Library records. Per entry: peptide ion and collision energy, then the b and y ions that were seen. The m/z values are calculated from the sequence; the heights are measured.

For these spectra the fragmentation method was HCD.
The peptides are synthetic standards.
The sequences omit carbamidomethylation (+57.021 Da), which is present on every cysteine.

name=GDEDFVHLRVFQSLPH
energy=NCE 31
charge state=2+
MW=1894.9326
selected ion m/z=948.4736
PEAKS
	mz:156.08 ab:0.275 y1
	mz:173.06 ab:0.009 b2
	mz:253.13 ab:1.000 y2
	mz:302.10 ab:0.007 b3
	mz:366.21 ab:0.025 y3
	mz:417.13 ab:0.029 b4
	mz:453.25 ab:0.029 y4
	mz:535.26 ab:0.016 b9(2+)
	mz:564.19 ab:0.031 b5
	mz:581.30 ab:0.010 y5
	mz:584.79 ab:0.010 b10(2+)
	mz:617.35 ab:0.030 y10(2+)
	mz:658.33 ab:0.009 b11(2+)
	mz:663.26 ab:0.017 b6
	mz:666.88 ab:0.009 y11(2+)
	mz:722.35 ab:0.057 b12(2+)
	mz:728.37 ab:0.014 y6
	mz:740.41 ab:0.033 y12(2+)
	mz:765.87 ab:0.112 b13(2+)
	mz:797.93 ab:0.009 y13(2+)
	mz:822.41 ab:0.046 b14(2+)
	mz:827.44 ab:0.005 y7
	mz:862.45 ab:0.028 y14(2+)
	mz:870.94 ab:0.021 b15(2+)
	mz:913.41 ab:0.022 b8
	mz:983.54 ab:0.032 y8
	mz:1069.51 ab:0.013 b9
	mz:1096.63 ab:0.031 y9
	mz:1168.57 ab:0.012 b10
	mz:1233.69 ab:0.042 y10
	mz:1315.64 ab:0.017 b11
	mz:1332.75 ab:0.014 y11
	mz:1530.73 ab:0.027 b13
	mz:1643.82 ab:0.130 b14

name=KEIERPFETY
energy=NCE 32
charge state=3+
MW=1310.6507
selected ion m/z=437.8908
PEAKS
	mz:182.08 ab:1.000 y1
	mz:258.14 ab:0.039 b2
	mz:283.13 ab:0.203 y2
	mz:328.69 ab:0.033 b5(2+)
	mz:377.22 ab:0.028 b6(2+)
	mz:450.75 ab:0.100 b7(2+)
	mz:515.27 ab:0.140 b8(2+)
	mz:565.80 ab:0.045 b9(2+)
	mz:656.37 ab:0.026 b5
	mz:1029.54 ab:0.039 b8

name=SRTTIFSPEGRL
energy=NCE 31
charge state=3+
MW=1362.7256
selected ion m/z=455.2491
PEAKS
	mz:132.10 ab:0.042 y1
	mz:244.14 ab:0.026 b2
	mz:286.16 ab:0.667 y5(2+)
	mz:329.68 ab:0.031 y6(2+)
	mz:345.22 ab:0.260 y3
	mz:403.21 ab:0.029 y7(2+)
	mz:446.24 ab:0.309 b4
	mz:474.27 ab:0.446 y4
	mz:559.32 ab:0.674 b5
	mz:571.32 ab:1.000 y5
	mz:658.35 ab:0.394 y6
	mz:706.39 ab:0.324 b6
	mz:793.42 ab:0.138 b7
	mz:805.42 ab:0.117 y7

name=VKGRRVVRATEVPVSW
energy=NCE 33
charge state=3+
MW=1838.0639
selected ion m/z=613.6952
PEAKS
	mz:205.10 ab:0.696 y1
	mz:292.13 ab:1.000 y2
	mz:299.20 ab:0.013 b5(2+)
	mz:441.29 ab:0.023 b4
	mz:476.32 ab:0.017 b8(2+)
	mz:488.25 ab:0.088 y4
	mz:562.36 ab:0.009 b10(2+)
	mz:626.88 ab:0.281 b11(2+)
	mz:676.42 ab:0.501 b12(2+)
	mz:724.94 ab:0.119 b13(2+)
	mz:774.48 ab:0.871 b14(2+)
	mz:817.99 ab:0.117 b15(2+)